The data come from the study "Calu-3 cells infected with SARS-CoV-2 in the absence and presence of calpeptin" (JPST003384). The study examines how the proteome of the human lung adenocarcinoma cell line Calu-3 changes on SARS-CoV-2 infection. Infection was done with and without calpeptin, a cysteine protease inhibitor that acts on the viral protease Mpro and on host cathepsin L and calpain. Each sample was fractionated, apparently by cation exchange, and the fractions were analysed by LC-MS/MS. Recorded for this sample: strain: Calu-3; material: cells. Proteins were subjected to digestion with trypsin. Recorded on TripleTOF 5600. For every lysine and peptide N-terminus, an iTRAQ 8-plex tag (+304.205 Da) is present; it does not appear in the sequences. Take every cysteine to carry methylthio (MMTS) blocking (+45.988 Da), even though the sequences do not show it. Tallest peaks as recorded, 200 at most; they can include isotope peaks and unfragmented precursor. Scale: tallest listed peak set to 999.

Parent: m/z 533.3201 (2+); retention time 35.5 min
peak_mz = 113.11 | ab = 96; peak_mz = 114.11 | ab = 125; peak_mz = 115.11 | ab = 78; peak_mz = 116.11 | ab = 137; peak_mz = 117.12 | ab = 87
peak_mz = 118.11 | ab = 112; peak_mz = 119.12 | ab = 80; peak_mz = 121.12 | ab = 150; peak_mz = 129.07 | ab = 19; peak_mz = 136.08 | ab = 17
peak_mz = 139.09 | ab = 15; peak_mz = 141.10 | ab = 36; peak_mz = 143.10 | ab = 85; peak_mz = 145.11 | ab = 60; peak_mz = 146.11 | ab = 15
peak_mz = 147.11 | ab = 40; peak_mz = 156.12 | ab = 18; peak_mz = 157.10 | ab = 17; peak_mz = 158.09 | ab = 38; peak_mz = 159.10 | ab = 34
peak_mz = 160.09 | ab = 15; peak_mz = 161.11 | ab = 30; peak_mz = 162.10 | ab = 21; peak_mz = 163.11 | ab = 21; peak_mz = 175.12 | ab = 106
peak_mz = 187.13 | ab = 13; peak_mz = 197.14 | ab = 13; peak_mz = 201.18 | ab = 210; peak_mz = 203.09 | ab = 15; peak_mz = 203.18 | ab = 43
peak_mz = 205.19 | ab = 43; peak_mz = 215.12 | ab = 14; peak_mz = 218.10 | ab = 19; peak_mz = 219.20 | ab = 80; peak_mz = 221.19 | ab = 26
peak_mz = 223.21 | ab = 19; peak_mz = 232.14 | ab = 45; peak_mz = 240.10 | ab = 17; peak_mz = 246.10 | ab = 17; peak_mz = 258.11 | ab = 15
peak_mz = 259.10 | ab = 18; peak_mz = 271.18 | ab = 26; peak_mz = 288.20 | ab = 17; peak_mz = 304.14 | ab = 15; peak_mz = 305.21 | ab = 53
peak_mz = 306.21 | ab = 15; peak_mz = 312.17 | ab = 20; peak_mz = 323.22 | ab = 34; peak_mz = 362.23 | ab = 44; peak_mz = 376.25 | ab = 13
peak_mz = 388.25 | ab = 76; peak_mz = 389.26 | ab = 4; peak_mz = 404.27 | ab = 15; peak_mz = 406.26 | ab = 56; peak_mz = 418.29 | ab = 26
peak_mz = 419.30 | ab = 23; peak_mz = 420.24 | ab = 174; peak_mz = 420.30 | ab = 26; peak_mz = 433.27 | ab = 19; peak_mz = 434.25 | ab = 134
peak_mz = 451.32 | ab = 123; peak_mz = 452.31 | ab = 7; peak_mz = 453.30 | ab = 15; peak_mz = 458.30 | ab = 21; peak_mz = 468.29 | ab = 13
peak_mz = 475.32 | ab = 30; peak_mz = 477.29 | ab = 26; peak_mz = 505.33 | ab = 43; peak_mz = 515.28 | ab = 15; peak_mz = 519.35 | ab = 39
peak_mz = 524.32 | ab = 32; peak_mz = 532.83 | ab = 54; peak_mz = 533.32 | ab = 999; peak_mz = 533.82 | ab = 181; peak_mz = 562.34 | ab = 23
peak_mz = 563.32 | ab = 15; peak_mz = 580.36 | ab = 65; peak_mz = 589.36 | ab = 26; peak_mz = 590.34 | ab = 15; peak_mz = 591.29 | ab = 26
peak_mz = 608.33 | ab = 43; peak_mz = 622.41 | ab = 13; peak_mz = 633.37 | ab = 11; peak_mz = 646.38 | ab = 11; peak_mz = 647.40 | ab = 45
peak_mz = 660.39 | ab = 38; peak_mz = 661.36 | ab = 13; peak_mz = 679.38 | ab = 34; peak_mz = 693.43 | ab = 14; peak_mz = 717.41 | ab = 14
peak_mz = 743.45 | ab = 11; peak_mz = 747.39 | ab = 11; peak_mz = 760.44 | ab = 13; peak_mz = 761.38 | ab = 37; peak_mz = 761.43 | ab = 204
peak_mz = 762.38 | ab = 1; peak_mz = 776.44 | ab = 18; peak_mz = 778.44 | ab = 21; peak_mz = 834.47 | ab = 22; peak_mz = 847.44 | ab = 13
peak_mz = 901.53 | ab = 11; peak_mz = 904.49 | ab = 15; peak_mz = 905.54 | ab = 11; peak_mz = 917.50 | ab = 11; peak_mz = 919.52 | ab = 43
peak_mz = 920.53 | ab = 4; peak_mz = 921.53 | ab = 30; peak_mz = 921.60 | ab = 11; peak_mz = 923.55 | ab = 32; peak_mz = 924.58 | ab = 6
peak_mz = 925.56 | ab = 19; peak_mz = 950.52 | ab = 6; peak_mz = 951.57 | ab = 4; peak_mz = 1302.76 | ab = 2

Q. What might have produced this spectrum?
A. TAMAVLR (99%)

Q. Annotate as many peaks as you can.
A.
mz,ion
533.32,prec²⁺
533.82,prec²⁺ M+1
121.12,reporter
116.11,reporter
114.11,reporter
118.11,reporter
175.12,y1
113.11,reporter
117.12,reporter
119.12,reporter
115.11,reporter
406.26,b1
305.21,intact tag
608.33,b3
158.09,y1-NH3
660.39,y6
679.38,b4
524.32,prec-H2O²⁺
271.18,y2-NH3
477.29,b2
589.36,y5
778.44,b5
458.30,y4
288.20,y2
590.34,b3-H2O
661.36,b4-H2O
760.44,b5-H2O

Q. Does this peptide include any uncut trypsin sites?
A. No, none.

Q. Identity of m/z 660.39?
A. Peak at m/z 660.39, assigned y6: the last 6 residues (AMAVLR), charge 1+.

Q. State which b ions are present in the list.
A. b1, b2, b3, b4 and b5.